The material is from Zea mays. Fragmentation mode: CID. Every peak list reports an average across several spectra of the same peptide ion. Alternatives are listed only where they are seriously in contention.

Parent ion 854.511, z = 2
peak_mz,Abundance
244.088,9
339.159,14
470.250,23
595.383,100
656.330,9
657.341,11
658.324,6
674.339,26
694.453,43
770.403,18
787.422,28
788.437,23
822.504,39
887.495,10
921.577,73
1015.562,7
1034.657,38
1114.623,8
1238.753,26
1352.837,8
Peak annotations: y5 = 595.383, y6 +V = 694.453, y7 +Q = 822.504, y8 +V = 921.577, y9 +I = 1034.657, y11 +GF = 1238.753, b2 +EN = 244.088, b4 +IL = 470.250, b6 +GF = 674.339, b7 +I = 787.422, b3-H2O = 339.159, b6-H2O = 656.330, b7-NH3 = 770.403, b7+i = 788.437
Rank 1: ENILGFIVQVPPLLR
Assignment confidence: 0.99
Monoisotopic mass: 1707.0083 Da
Bonds covered: 7 of 14